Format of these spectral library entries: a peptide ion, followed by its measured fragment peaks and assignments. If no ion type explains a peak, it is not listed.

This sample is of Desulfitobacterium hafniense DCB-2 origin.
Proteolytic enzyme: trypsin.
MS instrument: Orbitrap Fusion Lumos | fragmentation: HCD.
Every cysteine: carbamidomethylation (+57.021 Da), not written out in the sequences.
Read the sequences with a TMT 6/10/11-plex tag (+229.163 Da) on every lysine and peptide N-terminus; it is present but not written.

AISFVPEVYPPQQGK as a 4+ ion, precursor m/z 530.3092
MZ = 883.525, h = 0.43, ion = y6 / MZ = 786.472, h = 0.31, ion = y5 / MZ = 747.465, h = 0.33, ion = b5 / MZ = 719.469, h = 0.09, ion = a5 / MZ = 689.418, h = 0.11, ion = y4 / MZ = 672.392, h = 0.20, ion = y4-17
MZ = 648.396, h = 1.00, ion = b4 / MZ = 630.385, h = 0.28, ion = b4-18 / MZ = 620.401, h = 0.37, ion = a4 / MZ = 586.291, h = 0.20, ion = PEVYP internal / MZ = 561.360, h = 0.48, ion = y3 / MZ = 544.333, h = 0.16, ion = y3-17
MZ = 501.327, h = 0.84, ion = b3 / MZ = 489.237, h = 0.29, ion = PEVY internal / MZ = 483.316, h = 0.28, ion = b3-18 / MZ = 473.332, h = 0.07, ion = a3 / MZ = 451.233, h = 0.05, ion = PPQQ internal / MZ = 442.267, h = 0.46, ion = y6^2+
MZ = 433.300, h = 0.57, ion = y2 / MZ = 414.294, h = 0.26, ion = b2 / MZ = 393.740, h = 0.12, ion = y5^2+ / MZ = 386.299, h = 0.07, ion = a2 / MZ = 385.227, h = 0.06, ion = y5-17^2+ / MZ = 376.278, h = 0.14, ion = y1
MZ = 326.173, h = 0.45, ion = VPE internal / MZ = 323.173, h = 0.11, ion = PPQ internal / MZ = 301.209, h = 0.21, ion = b1 / MZ = 273.214, h = 0.06, ion = a1 / MZ = 230.172, h = 0.21, ion = cleaved tag / MZ = 227.104, h = 0.59, ion = PE internal
MZ = 226.120, h = 0.13, ion = PQ internal / MZ = 199.109, h = 0.16, ion = PE-28 internal / MZ = 195.114, h = 0.07, ion = PP internal / MZ = 136.077, h = 0.11, ion = Y immonium / MZ = 120.082, h = 0.25, ion = F immonium / MZ = 101.072, h = 0.05, ion = Q immonium
Posterior probability: 99%

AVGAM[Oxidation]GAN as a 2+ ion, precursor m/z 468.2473
MZ = 739.434, h = 0.03, ion = b7-64 / MZ = 732.395, h = 0.12, ion = b6 / MZ = 704.400, h = 0.02, ion = a6 / MZ = 675.373, h = 0.08, ion = b5 / MZ = 668.396, h = 0.16, ion = b6-64 / MZ = 611.375, h = 0.08, ion = b5-64
MZ = 528.337, h = 1.00, ion = b4 / MZ = 500.342, h = 0.16, ion = a4 / MZ = 457.300, h = 0.33, ion = b3 / MZ = 400.278, h = 0.12, ion = b2 / MZ = 372.283, h = 0.06, ion = a2 / MZ = 301.209, h = 0.14, ion = b1
MZ = 273.214, h = 0.06, ion = a1 / MZ = 230.171, h = 0.09, ion = cleaved tag / MZ = 205.065, h = 0.04, ion = M[Oxidation]G internal / MZ = 204.099, h = 0.02, ion = y2 / MZ = 187.072, h = 0.04, ion = y2-17 / MZ = 177.070, h = 0.02, ion = M[Oxidation]G-28 internal
MZ = 133.061, h = 0.30, ion = y1
Posterior probability: 99%

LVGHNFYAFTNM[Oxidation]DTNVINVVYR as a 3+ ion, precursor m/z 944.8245
MZ = 1490.770, h = 0.12, ion = y13-64 / MZ = 1192.638, h = 0.15, ion = y10 / MZ = 1131.624, h = 0.12, ion = b8 / MZ = 1077.612, h = 0.28, ion = y9 / MZ = 1060.585, h = 0.21, ion = b7 / MZ = 1032.591, h = 0.09, ion = a7
MZ = 977.573, h = 0.11, ion = y8 iso1 / MZ = 976.565, h = 0.10, ion = y8 / MZ = 862.519, h = 0.16, ion = y7 / MZ = 763.450, h = 0.16, ion = y6 / MZ = 750.452, h = 0.21, ion = b5 / MZ = 650.367, h = 0.15, ion = y5
MZ = 636.408, h = 0.27, ion = b4 / MZ = 608.411, h = 0.18, ion = a4 / MZ = 566.315, h = 0.15, ion = b8^2+ / MZ = 530.797, h = 0.14, ion = b7^2+ / MZ = 499.348, h = 0.33, ion = b3 / MZ = 449.264, h = 0.45, ion = b6^2+
MZ = 442.325, h = 0.20, ion = b2 / MZ = 437.253, h = 0.09, ion = y3 / MZ = 375.729, h = 1.00, ion = b5^2+ / MZ = 343.257, h = 0.22, ion = b1 / MZ = 318.707, h = 0.33, ion = b4^2+ / MZ = 175.120, h = 0.19, ion = y1
MZ = 136.077, h = 0.11, ion = Y immonium / MZ = 120.082, h = 0.15, ion = F immonium / MZ = 110.072, h = 0.15, ion = H immonium
Posterior probability: 99%

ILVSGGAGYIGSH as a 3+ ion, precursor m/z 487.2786
MZ = 884.548, h = 0.10, ion = b8 / MZ = 756.488, h = 0.43, ion = b6 / MZ = 642.443, h = 0.14, ion = b4 / MZ = 633.303, h = 0.16, ion = y6 / MZ = 555.411, h = 0.39, ion = b3 / MZ = 456.342, h = 1.00, ion = b2
MZ = 428.346, h = 0.12, ion = a2 / MZ = 413.217, h = 0.38, ion = y4 / MZ = 343.257, h = 0.53, ion = b1 / MZ = 300.132, h = 0.49, ion = y3 / MZ = 243.110, h = 0.20, ion = y2 / MZ = 230.172, h = 0.50, ion = cleaved tag
MZ = 225.100, h = 0.11, ion = y2-18 / MZ = 156.078, h = 0.86, ion = y1 / MZ = 136.076, h = 0.30, ion = Y immonium / MZ = 110.072, h = 0.63, ion = H immonium
Posterior probability: 99%